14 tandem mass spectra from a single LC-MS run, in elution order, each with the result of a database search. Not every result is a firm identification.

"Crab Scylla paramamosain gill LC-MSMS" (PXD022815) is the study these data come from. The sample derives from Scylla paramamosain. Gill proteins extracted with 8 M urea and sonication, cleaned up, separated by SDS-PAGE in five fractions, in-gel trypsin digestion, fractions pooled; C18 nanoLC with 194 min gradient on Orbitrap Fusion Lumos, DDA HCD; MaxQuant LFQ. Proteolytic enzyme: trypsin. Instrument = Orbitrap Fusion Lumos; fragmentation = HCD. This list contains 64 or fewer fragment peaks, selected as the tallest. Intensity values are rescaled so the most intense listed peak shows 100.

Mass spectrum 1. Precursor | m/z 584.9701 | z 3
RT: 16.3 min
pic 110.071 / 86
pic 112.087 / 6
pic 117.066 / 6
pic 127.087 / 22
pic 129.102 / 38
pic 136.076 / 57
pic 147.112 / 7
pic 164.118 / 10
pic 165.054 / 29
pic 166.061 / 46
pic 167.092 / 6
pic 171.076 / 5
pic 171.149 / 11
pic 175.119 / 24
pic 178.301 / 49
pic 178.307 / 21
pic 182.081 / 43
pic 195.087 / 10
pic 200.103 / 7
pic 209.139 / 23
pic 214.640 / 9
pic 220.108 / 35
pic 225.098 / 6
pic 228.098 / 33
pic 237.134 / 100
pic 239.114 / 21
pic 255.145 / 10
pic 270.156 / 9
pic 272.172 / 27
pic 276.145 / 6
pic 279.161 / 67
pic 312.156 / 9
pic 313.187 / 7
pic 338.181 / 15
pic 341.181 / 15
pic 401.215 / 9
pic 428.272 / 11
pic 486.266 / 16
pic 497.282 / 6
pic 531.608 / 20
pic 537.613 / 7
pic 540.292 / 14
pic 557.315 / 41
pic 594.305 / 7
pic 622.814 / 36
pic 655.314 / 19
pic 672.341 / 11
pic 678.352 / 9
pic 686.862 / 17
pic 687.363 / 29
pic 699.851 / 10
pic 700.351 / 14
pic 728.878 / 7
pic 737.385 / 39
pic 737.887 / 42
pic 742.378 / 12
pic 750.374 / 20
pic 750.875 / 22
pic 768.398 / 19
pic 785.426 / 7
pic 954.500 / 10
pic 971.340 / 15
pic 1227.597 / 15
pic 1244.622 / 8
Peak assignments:
y1	175.119
y2	272.172
y3	428.272
y3++	214.640
y4	557.315
y4++	279.161
y5	672.341
y6	785.426
y8++	486.266
y10++	594.305
y11	1244.622
y11++	622.814
b2	237.134
b3	338.181
b4++	255.145
y4-NH3	540.292
y4-H2O++	270.156
y5-NH3	655.314
y6-NH3	768.398
y8-NH3	954.500
y11-NH3	1227.597
y12-NH3++	699.851
y13-NH3++	750.374
a2	209.139
int(HT)	239.114
imm H	110.071
imm R-NH3	112.087
y12-NH3++ 13C	700.351
y13-NH3++ 13C	750.875
Match: VHTK(+43.01)GSESVLDERPR (tentative); (+43.01)-VHTKGSESVLDERPR (speculative)

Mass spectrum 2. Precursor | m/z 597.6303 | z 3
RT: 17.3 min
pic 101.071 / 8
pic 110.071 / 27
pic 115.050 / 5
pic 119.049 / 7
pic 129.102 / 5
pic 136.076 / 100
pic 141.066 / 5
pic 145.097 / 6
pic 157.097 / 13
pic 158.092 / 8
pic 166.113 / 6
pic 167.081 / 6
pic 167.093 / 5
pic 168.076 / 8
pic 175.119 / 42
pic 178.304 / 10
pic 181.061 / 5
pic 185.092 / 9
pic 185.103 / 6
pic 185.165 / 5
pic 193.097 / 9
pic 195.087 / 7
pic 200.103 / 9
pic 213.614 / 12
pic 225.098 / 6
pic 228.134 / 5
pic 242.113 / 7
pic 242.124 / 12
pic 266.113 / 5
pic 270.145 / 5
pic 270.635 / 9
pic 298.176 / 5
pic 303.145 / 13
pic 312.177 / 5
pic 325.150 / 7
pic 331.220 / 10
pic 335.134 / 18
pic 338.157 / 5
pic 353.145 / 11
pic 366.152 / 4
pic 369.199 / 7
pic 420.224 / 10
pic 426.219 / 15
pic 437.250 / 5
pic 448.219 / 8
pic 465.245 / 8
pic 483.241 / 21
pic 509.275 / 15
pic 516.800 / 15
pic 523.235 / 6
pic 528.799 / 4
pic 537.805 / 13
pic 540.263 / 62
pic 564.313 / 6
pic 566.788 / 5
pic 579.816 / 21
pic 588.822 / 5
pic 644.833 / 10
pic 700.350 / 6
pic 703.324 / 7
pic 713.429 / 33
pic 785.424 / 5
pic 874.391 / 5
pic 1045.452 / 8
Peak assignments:
y1	175.119
y2	331.220
y2++	166.113
y9++	509.275
y10++	566.788
y12++	644.833
b2	228.134
y1-NH3	158.092
y7-NH3	785.424
y13-NH3++	700.350
imm Q	101.071
Match: INM(+15.99)QGVN(+0.98)SQTGVVDRR (fair)

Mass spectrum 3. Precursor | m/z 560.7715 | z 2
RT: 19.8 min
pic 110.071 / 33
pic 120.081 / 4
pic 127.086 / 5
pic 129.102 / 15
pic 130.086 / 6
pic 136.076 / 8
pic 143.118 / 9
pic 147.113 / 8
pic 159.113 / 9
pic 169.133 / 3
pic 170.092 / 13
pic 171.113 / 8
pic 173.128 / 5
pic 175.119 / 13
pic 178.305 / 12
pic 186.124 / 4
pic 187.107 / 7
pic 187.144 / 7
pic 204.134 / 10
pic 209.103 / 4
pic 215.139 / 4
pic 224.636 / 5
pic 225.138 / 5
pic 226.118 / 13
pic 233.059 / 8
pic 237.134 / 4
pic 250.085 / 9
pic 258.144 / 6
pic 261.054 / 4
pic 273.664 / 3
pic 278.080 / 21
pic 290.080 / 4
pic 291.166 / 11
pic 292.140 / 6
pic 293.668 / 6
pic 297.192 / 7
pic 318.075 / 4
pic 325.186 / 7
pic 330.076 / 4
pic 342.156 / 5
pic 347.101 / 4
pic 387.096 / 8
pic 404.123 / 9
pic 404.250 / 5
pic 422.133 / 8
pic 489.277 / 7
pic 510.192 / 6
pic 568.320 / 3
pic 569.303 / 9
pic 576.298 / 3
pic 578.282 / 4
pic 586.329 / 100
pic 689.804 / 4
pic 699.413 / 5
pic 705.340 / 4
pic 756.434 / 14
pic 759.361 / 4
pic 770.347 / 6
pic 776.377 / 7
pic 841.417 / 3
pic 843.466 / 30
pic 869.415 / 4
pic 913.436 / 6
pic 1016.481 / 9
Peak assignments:
y1	175.119
y5	489.277
y6	586.329
y6++	293.668
y7	699.413
y8	756.434
y9	843.466
b2	278.080
b4	422.133
y6-H2O	568.320
y6-NH3	569.303
b2-NH3	261.054
b3-H2O	347.101
b4-H2O	404.123
a2	250.085
int(GI-CO)	143.118
int(VS-CO)	159.113
int(GI)	171.113
int(VS)	187.107
int(PGA)	226.118
int(SGI)	258.144
int(GIPG)	325.186
Match: NM(+31.99)SGIPGAVSR (good)
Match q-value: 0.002
Species: Scylla paramamosain
Residues whose order the peaks leave open: N1-M2, G7-S10

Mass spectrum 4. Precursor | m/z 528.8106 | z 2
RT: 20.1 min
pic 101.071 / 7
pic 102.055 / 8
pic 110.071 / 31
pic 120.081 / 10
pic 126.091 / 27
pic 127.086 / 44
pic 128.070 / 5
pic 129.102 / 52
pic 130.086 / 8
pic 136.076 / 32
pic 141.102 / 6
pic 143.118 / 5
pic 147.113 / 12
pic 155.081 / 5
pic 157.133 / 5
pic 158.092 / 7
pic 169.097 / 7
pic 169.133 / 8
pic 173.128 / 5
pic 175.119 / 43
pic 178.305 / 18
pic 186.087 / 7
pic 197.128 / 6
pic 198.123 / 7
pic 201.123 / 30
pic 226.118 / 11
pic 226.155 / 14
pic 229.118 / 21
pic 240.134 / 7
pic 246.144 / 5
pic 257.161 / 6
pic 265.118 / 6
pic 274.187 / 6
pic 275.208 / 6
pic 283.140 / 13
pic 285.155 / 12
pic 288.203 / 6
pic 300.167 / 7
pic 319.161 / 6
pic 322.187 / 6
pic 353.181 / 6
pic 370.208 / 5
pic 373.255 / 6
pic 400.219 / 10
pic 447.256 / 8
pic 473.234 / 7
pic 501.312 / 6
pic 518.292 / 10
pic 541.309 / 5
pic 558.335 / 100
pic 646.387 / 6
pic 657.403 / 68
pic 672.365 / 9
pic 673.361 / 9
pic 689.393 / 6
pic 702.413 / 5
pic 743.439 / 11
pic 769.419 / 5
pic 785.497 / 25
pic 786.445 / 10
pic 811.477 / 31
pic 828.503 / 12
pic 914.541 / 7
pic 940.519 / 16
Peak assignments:
y1	175.119
y2	274.187
y3	373.255
y4	501.312
y5	558.335
y6	657.403
y7	828.503
b2	229.118
b3	400.219
y1-NH3	158.092
y2-NH3	257.161
y5-NH3	541.309
y7-NH3	811.477
y8-NH3	940.519
a2	201.123
int(GQ)	186.087
int(VGQ)	285.155
imm Q	101.071
imm E	102.055
Match: VEK(+43.01)VGQVVR (good)
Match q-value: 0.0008
Species: Scylla paramamosain
Residues whose order the peaks leave open: V1-E2

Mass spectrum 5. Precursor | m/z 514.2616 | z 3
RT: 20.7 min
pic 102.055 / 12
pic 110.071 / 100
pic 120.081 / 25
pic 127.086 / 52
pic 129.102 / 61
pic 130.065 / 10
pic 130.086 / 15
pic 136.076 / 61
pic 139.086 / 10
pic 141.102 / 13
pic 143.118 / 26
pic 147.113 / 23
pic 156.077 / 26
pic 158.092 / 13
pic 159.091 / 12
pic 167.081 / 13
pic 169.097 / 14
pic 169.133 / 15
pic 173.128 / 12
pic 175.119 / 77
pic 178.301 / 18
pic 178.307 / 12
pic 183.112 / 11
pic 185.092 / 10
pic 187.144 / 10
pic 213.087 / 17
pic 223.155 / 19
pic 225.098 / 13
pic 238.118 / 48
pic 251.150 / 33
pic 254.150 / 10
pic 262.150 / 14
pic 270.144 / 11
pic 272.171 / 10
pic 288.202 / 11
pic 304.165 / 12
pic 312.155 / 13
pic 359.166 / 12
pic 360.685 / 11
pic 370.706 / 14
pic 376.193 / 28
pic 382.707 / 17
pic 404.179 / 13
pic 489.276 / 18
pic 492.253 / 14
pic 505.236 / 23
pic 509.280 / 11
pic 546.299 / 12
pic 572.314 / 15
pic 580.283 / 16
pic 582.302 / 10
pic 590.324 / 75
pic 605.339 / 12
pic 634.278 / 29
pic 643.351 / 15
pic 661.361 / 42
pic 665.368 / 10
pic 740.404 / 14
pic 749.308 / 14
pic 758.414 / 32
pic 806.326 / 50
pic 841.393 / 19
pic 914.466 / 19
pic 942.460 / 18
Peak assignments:
y1	175.119
y2	262.150
y3	376.193
y4	505.236
y5	634.278
y6	749.308
y7	806.326
b2	251.150
b4	509.280
y1-NH3	158.092
y3-NH3	359.166
b4-NH3	492.253
b5-NH3	605.339
a2	223.155
imm E	102.055
imm H	110.071
Match: LHSK(+43.01)LLGDEENSR (good)
Species: Scylla paramamosain
Residues whose order the peaks leave open: L1-H2, S3-K4

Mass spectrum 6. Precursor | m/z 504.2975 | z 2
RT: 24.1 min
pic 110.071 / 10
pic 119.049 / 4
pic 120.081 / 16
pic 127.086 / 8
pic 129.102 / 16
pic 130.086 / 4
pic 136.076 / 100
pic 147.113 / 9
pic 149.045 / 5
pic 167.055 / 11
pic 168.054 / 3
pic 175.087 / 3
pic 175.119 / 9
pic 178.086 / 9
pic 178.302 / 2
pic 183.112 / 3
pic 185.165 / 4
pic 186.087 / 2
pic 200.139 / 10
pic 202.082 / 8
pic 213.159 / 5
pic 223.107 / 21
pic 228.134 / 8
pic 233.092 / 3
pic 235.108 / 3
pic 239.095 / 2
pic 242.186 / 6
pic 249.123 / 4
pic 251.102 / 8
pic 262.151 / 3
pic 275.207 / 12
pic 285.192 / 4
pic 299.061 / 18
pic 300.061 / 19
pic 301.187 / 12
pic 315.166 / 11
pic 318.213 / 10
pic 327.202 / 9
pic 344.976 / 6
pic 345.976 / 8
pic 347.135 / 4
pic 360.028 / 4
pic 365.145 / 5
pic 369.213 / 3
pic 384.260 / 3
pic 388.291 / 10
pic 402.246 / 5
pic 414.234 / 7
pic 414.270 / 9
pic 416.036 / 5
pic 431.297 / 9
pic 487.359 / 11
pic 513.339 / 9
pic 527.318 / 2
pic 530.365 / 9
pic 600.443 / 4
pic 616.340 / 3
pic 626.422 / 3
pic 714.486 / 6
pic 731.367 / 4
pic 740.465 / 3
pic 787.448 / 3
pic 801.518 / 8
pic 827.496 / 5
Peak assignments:
y1	147.113
y2	318.213
y3	431.297
y4	530.365
b2	251.102
b3	365.145
y1-H2O	129.102
y1-NH3	130.086
y2-NH3	301.187
y3-NH3	414.270
y4-NH3	513.339
y5-NH3	626.422
y6-NH3	740.465
y7-NH3	827.496
b2-H2O	233.092
b3-H2O	347.135
a2	223.107
int(IV-CO)	185.165
int(NI-CO)	200.139
int(SN)	202.082
int(IV)	213.159
int(NI)	228.134
int(LK(+43.01))	285.192
int(SNI)	315.166
int(NIV)	327.202
int(VLK(+43.01))	384.260
int(SNIV)	414.234
imm Y	136.076
Match: YSNIVLK(+43.01)K (good)
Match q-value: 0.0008
Residues whose order the peaks leave open: Y1-S2

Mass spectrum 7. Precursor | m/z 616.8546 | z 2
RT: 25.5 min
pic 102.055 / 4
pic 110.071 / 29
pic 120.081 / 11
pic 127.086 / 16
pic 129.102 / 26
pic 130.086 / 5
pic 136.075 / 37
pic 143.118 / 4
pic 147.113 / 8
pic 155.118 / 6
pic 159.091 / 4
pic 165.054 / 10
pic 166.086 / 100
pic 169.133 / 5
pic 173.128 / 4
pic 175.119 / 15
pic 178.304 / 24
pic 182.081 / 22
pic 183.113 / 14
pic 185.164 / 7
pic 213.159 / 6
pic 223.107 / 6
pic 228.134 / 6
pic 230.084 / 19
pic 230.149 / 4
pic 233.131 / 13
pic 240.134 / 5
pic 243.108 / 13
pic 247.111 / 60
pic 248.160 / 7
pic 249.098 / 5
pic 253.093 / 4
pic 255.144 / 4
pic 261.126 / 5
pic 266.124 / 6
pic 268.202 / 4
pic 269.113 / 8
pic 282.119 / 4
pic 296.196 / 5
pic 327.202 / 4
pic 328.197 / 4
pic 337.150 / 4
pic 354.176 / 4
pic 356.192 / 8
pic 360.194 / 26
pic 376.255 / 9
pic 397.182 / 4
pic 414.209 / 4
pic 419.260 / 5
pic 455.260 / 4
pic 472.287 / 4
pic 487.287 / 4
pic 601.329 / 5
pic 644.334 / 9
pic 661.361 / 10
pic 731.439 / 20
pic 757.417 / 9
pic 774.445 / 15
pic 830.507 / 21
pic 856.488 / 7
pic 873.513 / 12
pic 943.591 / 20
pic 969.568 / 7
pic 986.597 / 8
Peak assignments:
y1	147.113
y2	248.160
y3	419.260
y5	661.361
y6	774.445
y7	873.513
y8	986.597
b2	247.111
b3	360.194
y1-H2O	129.102
y1-NH3	130.086
y2-H2O	230.149
y5-NH3	644.334
y6-NH3	757.417
y7-NH3	856.488
y8-NH3	969.568
b2-CH4SO	183.113
b3-CH4SO	296.196
int(VIN)	327.202
int(INQ)	356.192
int(NQK(+43.01))	414.209
int(VINQ)	455.260
Match: VM(+15.99)IVINQK(+43.01)TK (fair)

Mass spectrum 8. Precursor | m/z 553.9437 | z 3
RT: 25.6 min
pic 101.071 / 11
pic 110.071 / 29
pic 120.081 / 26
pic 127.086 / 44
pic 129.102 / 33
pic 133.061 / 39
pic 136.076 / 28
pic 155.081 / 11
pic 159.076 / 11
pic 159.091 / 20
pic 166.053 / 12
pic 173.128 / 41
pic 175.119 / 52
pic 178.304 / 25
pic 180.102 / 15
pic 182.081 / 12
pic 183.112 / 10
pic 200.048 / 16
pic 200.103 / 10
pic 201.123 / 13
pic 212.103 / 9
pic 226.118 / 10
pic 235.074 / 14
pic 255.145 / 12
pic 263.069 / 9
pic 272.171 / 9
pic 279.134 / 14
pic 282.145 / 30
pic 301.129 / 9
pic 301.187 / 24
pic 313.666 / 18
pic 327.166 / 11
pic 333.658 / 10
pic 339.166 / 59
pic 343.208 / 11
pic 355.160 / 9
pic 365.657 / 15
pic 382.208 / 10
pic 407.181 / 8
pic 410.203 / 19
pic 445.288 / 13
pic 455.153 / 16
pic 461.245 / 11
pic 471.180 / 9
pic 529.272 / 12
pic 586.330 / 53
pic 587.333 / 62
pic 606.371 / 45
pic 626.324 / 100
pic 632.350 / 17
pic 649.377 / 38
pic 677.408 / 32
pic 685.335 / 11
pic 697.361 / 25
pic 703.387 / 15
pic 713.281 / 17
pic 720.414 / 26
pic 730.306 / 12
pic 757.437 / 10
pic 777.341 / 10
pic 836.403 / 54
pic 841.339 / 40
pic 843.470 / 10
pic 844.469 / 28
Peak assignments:
y1	175.119
y3	445.288
y5	649.377
y6	720.414
b3	471.180
b6	713.281
b7	841.339
y5-NH3	632.350
y6-NH3	703.387
b3-CH4SO	407.181
b7-CH4SO	777.341
imm Q	101.071
imm H	110.071
imm F	120.081
imm W	159.091
Match: M(+15.99)WHQGGQVAGFVK(+43.01)R (tentative); MW(+15.99)HQGGQVAGFVK(+43.01)R (speculative)

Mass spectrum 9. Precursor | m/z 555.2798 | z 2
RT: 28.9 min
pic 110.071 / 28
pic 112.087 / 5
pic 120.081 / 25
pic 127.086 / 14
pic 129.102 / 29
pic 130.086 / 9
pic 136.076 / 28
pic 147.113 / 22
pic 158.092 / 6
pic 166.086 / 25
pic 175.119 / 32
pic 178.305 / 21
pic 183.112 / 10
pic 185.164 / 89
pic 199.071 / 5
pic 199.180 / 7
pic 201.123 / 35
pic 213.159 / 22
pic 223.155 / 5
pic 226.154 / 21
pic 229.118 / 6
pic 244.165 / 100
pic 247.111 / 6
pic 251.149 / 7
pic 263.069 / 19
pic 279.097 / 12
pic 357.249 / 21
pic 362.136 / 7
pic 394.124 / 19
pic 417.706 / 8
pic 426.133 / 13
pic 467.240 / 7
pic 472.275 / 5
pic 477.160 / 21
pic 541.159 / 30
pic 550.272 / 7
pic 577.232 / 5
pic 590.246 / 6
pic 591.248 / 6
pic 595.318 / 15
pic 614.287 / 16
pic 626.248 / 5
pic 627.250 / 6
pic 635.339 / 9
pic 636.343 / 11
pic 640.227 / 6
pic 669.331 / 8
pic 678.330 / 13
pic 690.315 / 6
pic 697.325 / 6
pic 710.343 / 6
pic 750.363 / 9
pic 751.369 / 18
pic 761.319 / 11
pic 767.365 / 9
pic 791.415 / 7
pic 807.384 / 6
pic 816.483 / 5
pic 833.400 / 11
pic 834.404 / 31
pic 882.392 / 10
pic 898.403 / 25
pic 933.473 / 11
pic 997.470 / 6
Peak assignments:
y1	147.113
y2	244.165
y3	357.249
y4	472.275
y5	635.339
y6	750.363
b2	213.159
y1-H2O	129.102
y1-NH3	130.086
y2-H2O	226.154
y7-CH4SO	833.400
a2	185.164
int(VM(+15.99)D)	362.136
int(DYD)	394.124
int(M(+15.99)DY)	426.133
int(M(+15.99)DYD)	541.159
imm Y	136.076
Match: IVM(+15.99)DYDLPK (firm)
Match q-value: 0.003
Species: Scylla paramamosain
Termini: one end was not made by the enzyme
Residues whose order the peaks leave open: I1-V2

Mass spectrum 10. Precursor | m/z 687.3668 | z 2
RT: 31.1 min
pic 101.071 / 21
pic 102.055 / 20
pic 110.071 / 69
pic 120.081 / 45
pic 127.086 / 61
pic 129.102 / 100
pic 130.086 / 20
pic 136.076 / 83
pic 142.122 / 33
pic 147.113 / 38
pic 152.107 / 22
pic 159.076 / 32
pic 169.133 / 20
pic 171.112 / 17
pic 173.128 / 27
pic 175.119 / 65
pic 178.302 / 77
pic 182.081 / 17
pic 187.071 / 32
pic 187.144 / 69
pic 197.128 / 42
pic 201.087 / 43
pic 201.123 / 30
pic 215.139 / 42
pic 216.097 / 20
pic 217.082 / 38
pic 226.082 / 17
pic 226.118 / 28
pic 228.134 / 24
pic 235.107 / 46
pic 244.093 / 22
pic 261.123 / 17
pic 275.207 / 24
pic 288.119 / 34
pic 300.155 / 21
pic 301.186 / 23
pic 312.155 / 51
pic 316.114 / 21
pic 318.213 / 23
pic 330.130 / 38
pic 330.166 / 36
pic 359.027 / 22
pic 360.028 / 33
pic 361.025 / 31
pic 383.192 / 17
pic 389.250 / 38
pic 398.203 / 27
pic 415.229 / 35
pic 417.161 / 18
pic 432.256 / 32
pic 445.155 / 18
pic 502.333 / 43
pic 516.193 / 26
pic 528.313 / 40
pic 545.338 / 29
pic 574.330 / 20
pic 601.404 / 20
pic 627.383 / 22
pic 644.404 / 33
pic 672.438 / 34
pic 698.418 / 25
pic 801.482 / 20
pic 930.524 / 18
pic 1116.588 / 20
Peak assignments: nothing assigned
Match: not identified

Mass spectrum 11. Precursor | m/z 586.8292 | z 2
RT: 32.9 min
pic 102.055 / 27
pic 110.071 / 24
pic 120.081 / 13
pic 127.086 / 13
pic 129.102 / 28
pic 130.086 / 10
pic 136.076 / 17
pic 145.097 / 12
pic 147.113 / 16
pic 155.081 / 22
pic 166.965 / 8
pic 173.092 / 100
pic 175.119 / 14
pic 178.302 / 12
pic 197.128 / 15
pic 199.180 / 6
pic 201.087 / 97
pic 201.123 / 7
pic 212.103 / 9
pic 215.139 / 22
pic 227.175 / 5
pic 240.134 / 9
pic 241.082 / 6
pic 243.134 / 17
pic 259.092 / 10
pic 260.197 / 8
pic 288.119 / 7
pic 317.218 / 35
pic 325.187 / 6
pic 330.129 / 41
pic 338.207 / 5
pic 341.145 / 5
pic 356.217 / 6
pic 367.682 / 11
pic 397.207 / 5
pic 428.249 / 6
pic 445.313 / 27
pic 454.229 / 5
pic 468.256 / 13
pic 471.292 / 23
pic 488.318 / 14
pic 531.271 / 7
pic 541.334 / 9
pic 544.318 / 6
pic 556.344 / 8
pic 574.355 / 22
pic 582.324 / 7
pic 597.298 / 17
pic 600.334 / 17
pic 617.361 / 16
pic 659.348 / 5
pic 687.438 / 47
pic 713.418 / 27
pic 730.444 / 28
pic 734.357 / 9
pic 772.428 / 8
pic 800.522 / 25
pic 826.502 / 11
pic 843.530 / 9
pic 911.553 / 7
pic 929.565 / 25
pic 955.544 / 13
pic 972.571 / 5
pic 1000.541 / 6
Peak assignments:
y1	147.113
y2	260.197
y3	317.218
y4	488.318
y5	617.361
y6	730.444
y7	843.530
y8	972.571
b2	201.087
b3	330.129
y1-H2O	129.102
y1-NH3	130.086
y4-NH3	471.292
y5-NH3	600.334
y6-NH3	713.418
y7-NH3	826.502
y8-NH3	955.544
a2	173.092
int(IL-CO)	199.180
int(EI-CO)	215.139
int(IL)	227.175
int(EE-H2O)	241.082
int(EI)	243.134
int(EE)	259.092
int(EIL-H2O)	338.207
int(EIL)	356.217
imm E	102.055
Match: AEEILEK(+43.01)GLK (good)
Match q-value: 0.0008
Species: Scylla paramamosain
Residues whose order the peaks leave open: A1-E2

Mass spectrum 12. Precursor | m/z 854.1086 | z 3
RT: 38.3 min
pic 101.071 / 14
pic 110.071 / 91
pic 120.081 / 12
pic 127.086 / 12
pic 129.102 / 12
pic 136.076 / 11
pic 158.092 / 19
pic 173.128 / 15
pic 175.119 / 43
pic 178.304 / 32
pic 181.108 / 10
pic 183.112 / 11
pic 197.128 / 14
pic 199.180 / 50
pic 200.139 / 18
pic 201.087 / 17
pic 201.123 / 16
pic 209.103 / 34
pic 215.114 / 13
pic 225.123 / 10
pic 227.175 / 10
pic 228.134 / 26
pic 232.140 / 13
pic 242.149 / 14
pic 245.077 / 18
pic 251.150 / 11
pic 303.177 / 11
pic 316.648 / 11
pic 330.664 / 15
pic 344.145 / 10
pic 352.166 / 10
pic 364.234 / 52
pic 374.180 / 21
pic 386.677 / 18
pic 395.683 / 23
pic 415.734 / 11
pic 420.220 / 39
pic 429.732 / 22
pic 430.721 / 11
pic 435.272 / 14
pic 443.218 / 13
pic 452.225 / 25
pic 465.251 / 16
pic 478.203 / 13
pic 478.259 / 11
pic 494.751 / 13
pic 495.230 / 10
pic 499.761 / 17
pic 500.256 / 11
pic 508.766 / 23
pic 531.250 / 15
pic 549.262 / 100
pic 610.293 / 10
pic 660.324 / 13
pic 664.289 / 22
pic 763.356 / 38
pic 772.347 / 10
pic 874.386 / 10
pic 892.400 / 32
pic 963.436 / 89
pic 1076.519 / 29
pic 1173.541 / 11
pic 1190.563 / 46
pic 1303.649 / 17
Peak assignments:
y1	175.119
y2	232.140
y4	420.220
y5	549.262
y6	664.289
y7	763.356
y8	892.400
y9	963.436
y10	1076.519
y11	1190.563
y12	1303.649
b2	227.175
b3	364.234
b4	435.272
b7++	429.732
b8++	465.251
b9++	508.766
y1-NH3	158.092
y2-NH3	215.114
y5-H2O	531.250
y8-H2O	874.386
y11-NH3	1173.541
b9-H2O++	499.761
b9-NH3++	500.256
a2	199.180
int(SI-CO)	173.128
int(HA-CO)	181.108
int(SI-H2O)	183.112
int(IN-CO)	200.139
int(AE)	201.087
int(SI)	201.123
int(HA)	209.103
int(IN)	228.134
int(IQ)	242.149
int(DE)	245.077
int(IH)	251.150
int(EVD)	344.145
int(HAK(+43.01)D)	495.230
imm Q	101.071
imm H	110.071
Match: IIHAK(+43.01)DHASIQINIAEVDESTGR (good)
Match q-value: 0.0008
Residues whose order the peaks leave open: K5-H7, I10-Q11, S20-T21

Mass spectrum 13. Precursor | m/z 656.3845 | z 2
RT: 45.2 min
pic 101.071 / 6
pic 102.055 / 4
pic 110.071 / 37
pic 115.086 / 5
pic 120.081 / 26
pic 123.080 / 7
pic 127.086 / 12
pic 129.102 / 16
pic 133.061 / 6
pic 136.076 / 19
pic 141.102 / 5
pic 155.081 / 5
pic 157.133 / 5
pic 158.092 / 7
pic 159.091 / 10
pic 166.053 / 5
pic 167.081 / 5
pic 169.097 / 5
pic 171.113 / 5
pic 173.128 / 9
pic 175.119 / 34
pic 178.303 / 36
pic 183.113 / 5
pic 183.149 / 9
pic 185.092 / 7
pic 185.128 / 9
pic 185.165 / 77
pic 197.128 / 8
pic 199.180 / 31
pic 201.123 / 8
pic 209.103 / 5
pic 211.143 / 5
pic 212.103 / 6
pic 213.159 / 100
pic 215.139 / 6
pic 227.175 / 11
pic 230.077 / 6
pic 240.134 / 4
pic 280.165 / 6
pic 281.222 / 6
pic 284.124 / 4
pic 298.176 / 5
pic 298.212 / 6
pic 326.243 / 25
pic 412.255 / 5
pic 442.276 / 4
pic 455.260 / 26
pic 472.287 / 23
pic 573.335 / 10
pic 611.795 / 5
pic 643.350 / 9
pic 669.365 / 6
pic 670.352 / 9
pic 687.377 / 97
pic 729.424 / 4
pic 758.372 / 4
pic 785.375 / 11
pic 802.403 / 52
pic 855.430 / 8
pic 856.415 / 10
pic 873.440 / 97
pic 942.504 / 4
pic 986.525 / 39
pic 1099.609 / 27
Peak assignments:
y1	175.119
y4	472.287
y5	573.335
y6	687.377
y7	802.403
y8	873.440
y9	986.525
y10	1099.609
b2	213.159
b3	326.243
y1-NH3	158.092
y4-NH3	455.260
y6-H2O	669.365
y6-NH3	670.352
y7-NH3	785.375
y8-H2O	855.430
y8-NH3	856.415
a2	185.165
int(IA-CO)	157.133
int(PS-H2O)	167.081
int(SL-CO)	173.128
int(SL-H2O)	183.113
int(PS)	185.092
int(IA)	185.128
int(II-CO)	199.180
int(SL)	201.123
int(II)	227.175
int(N(+0.98)N)	230.077
int(PSL-H2O)	280.165
int(PSL)	298.176
int(IIA)	298.212
Match: LVIIAN(+0.98)NTPSLR (firm)
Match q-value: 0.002
Species: Scylla paramamosain
Residues whose order the peaks leave open: L1-V2, P9-L11

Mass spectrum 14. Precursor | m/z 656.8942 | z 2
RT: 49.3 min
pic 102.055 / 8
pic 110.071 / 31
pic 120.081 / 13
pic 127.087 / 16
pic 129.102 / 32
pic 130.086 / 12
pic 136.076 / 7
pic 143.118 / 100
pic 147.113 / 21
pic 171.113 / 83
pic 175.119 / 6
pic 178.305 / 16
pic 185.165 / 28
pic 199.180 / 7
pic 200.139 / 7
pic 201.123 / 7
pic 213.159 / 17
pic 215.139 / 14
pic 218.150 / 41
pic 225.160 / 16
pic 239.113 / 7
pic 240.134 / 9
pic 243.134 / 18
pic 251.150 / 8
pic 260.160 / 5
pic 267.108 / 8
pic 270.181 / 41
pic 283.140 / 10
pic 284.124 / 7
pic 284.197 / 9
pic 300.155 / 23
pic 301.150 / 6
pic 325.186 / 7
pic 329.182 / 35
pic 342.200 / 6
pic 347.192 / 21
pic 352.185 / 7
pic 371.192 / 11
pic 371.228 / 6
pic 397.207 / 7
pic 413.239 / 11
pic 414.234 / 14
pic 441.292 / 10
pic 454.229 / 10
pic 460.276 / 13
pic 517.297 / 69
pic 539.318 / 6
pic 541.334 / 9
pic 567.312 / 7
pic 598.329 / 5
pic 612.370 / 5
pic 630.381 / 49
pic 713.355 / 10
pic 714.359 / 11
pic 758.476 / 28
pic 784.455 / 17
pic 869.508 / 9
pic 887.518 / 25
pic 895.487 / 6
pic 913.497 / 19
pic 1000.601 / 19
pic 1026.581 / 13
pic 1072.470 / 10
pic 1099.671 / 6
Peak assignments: nothing assigned
Match: unknown